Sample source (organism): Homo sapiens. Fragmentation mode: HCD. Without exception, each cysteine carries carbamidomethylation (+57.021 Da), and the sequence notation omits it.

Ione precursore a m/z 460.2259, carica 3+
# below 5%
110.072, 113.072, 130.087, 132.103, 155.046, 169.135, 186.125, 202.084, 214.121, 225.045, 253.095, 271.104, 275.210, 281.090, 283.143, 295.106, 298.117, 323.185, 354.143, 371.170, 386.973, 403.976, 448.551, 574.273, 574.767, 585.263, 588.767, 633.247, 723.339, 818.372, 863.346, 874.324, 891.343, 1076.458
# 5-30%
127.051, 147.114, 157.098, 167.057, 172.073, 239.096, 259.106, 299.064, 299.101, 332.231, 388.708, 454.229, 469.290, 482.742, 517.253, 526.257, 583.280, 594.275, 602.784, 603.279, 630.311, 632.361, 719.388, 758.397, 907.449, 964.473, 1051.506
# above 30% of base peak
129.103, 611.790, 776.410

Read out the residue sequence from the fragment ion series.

The precursor's neutral mass is 1377.656 Da, given m/z 460.2259 and charge 3+.

Here is the y series, read from the C-terminus and starting from water plus a proton (19.018):
y1 147.114: +128.096 = K
y2 275.210: +128.096 = K
y3 332.231: +57.021 = G
y4 469.290: +137.059 = H
y5 632.361: +163.071 = Y
y6 719.388: +87.027 = S
y7 776.410: +57.022 = G
y8 907.449: +131.039 = M
y9 964.473: +57.024 = G
y10 1051.506: +87.033 = S
Spacing between the final y ion and MH+: 327.16 = unidentified residues

Start at 1.007 (a proton) and follow the b series from the N-terminus:
b? 157.098: +156.091 = a gap that may be R, or G + V (this step gives no order)
b? 214.121: +57.023 = G

b 214.121 plus y 1051.506 differs from the neutral mass plus two protons by 114.04 = N

Partial sequence: [gap 156.091]GNSGMGSYHGKK.

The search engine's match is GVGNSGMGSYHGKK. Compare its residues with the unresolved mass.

GV accounts for the 156.091 gap (calc. 156.090).
Peptide mass: 1377.646 Da (calculated).

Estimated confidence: firm, 99%
Fragment assignments: 147.11 y1 | 275.21 y2 | 332.23 y3 | 469.29 y4 | 632.36 y5 | 719.39 y6 | 776.41 y7 | 388.71 y7 2+ | 907.45 y8 | 454.23 y8 2+ | 964.47 y9 | 482.74 y9 2+ | 1051.51 y10 | 526.26 y10 2+ | 583.28 y11 2+ | 611.79 y12 2+ | 157.10 b2 | 214.12 b3 | 130.09 y1-NH3 | 758.40 y7-H2O | 517.25 y10-H2O 2+ | 574.27 y11-H2O 2+ | 574.77 y11-NH3 2+ | 602.78 y12-H2O 2+ | 603.28 y12-NH3 2+ | 129.10 a2 | 186.13 a3 | 172.07 GN internal | 202.08 NS internal | 259.11 GNS internal | 323.19 HGK internal | 110.07 H immonium